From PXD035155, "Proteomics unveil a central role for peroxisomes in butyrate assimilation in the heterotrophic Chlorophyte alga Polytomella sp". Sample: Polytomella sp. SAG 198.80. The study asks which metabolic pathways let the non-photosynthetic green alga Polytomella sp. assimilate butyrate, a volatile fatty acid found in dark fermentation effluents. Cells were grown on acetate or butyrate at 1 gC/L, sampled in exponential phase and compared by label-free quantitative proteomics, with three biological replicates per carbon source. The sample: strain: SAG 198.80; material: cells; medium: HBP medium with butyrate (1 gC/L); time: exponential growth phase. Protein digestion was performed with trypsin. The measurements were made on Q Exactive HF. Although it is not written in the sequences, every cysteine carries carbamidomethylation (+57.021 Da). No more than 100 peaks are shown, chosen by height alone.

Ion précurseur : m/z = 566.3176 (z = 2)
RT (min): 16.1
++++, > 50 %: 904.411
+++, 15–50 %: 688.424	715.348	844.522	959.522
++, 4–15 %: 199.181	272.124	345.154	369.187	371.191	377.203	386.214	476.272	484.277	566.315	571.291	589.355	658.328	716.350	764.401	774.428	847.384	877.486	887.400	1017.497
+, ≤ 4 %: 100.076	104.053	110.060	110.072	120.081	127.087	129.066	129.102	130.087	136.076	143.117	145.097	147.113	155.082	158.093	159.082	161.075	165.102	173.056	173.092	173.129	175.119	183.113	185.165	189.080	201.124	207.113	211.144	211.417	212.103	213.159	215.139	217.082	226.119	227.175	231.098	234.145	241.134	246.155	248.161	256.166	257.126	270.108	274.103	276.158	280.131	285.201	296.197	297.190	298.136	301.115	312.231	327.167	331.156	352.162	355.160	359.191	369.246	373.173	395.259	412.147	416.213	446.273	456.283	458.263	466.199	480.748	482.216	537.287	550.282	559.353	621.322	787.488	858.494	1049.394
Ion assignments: 129.102 [y1-H2O]; 130.087 [y1-NH3]; 145.097 [a2]; 147.113 [y1]; 155.082 [b2-H2O]; 173.092 [b2]; 256.166 [int(GVV)]; 270.108 [b3-H2O]; 272.124 [int(DGV)]; 274.103 [int(TDG)]; 276.158 [y2]; 312.231 [int(VVI)]; 359.191 [y3-H2O]; 371.191 [int(DGVV)]; 373.173 [int(TDGV)]; 377.203 [y3]; 458.263 [y4-H2O]; 476.272 [y4]; 566.315 [p^2]; 589.355 [y5]; 688.424 [y6]; 787.488 [y7]; 844.522 [y8]
Top candidate: ATDGVVIVTEK [almost certain, 99%]
PTMs: none; Calculated mass: 1130.6183 Da; Bond coverage: 9 of 10; Protein: Proteasome subunit alpha type (PPAR00522_LOCUS8797, A0A7S0UYQ3); Location: 40-50; Precursor neutral mass: 1130.621 Da